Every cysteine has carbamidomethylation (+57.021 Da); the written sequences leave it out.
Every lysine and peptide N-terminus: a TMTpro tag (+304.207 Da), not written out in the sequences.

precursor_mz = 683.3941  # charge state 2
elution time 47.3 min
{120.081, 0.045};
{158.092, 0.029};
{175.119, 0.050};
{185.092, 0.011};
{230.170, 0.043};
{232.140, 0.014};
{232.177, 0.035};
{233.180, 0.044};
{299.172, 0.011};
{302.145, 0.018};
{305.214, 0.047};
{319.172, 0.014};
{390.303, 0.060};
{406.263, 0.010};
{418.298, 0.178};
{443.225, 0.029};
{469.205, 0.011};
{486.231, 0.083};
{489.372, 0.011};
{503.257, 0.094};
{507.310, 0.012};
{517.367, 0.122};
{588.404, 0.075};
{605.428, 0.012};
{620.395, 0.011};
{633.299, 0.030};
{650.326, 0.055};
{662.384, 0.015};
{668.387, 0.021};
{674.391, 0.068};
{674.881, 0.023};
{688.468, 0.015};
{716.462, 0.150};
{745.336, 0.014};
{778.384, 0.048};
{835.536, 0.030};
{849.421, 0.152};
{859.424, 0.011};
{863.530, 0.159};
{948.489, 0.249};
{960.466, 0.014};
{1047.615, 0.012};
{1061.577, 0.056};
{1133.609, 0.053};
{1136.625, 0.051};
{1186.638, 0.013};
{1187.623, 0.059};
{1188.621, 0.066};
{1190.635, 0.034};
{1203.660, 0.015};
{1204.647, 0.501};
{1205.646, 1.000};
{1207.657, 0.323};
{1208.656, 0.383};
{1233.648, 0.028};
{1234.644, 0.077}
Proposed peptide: LVAQFPSSGR (0.99)
Mods: only the fixed ones; Molecular formula: C55[13C]7H101N15[15N]2O17; Calculated monoisotopic mass: 1364.7737 Da; Precursor error: -0.0 ppm; Share of listed intensity explained: 38%; Bond coverage: 8 of 9; Source protein: Cleavage stimulation factor subunit 3 (Cstf3, Q99LI7); Position in protein: 57-66; Protein's organism: Mus musculus; Residues whose order the peaks leave open: P6-S7
Fragment annotation: [(175.119, "y1"), (232.140, "y2"), (319.172, "y3"), (503.257, "y5"), (650.326, "y6"), (778.384, "y7"), (849.421, "y8"), (948.489, "y9"), (418.298, "b1"), (517.367, "b2"), (588.404, "b3"), (716.462, "b4"), (863.530, "b5"), (1047.615, "b7"), (158.092, "y1-NH3"), (302.145, "y3-NH3"), (486.231, "y5-NH3"), (633.299, "y6-NH3"), (390.303, "a1"), (489.372, "a2"), (688.468, "a4"), (835.536, "a5"), (674.391, "parent-H2O²⁺"), (674.881, "parent-NH3²⁺"), (299.172, "int(VAQ)"), (120.081, "imm F"), (305.214, "cleaved tag")]

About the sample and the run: Organism of origin: Mus musculus. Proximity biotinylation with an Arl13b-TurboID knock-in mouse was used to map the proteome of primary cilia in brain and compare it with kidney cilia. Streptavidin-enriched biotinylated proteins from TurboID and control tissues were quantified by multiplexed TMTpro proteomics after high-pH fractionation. Experimental condition: extract: streptavidin-enriched biotinylated proteins; fraction: fraction 10. The proteins were cleaved with trypsin. Fragmentation mode: HCD.